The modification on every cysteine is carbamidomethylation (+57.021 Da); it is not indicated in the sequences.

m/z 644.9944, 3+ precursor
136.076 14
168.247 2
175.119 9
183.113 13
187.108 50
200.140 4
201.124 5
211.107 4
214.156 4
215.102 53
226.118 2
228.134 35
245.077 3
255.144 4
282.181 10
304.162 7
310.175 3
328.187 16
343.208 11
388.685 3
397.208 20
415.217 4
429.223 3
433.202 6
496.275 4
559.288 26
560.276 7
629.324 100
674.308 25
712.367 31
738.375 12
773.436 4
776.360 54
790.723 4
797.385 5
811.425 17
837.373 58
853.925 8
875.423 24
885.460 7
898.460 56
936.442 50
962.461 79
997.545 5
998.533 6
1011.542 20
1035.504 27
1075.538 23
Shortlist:
1) LNLDEANKVVYDSEAPR (99%)
Molecular formula: C83H133N23O30; Mass error: +1.3 ppm; Bonds covered: 8 of 16; Species: Sordaria macrospora; Neutral mass: 1931.961 Da; Order not shown by the fragments: L1-N2, L3-K8, S13-E14, A15-P16
Assigned peaks: 175.119: y1, 343.208: y3, 559.288: y5, 674.308: y6, 837.373: y7, 936.442: y8, 1035.504: y9, 228.134: b2, 898.460: b8, 255.144: y2-NH3, 211.107: b2-NH3, 200.140: a2, 136.076: imm Y
Looks chimeric with: DVLSVM(ox)PVEER, 2+, precursor 645.32. Ions: 215.102: b2, 304.162: y2, 328.187: b3, 415.217: b4, 433.202: y3, 629.324: y5, 776.360: y6, 875.423: y7, 962.461: y8, 1075.538: y9

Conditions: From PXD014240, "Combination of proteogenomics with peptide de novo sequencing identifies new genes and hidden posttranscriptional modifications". The sample comes from Sordaria macrospora. The protease here was trypsin.